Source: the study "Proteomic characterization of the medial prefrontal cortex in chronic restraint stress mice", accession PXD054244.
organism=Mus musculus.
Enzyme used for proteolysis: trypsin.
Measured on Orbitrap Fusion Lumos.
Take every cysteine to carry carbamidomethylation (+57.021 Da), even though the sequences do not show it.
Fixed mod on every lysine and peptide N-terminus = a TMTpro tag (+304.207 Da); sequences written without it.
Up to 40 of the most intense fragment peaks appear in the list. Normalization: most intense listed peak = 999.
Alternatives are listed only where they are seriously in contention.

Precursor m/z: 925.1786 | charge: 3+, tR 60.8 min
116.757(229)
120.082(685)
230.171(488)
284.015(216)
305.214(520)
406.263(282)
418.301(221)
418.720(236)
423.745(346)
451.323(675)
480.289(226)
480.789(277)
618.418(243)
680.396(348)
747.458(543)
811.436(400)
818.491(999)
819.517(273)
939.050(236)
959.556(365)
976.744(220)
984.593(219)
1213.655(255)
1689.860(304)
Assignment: TIVEAPSFLNGVWMIMNDK, probability 0.90
Modified residues: only the fixed ones
Monoisotopic mass: 2772.4840 Da
Bond coverage: 7 of 18
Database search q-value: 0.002
Protein match: Protein C-mannosyl-transferase DPY19L1 (Dpy19l1, A6X919)
Species: Mus musculus
Order not fixed by the main ion series: I2-V3, P6-I15, N17-D18
Fragment ions:
ion	m/z
b5	818.49
Imm-F	120.08
y1	451.32
b4	747.46
cleaved tag	305.21
y4	811.44
y3	680.40
b1	406.26
b3	618.42
b7-18	984.59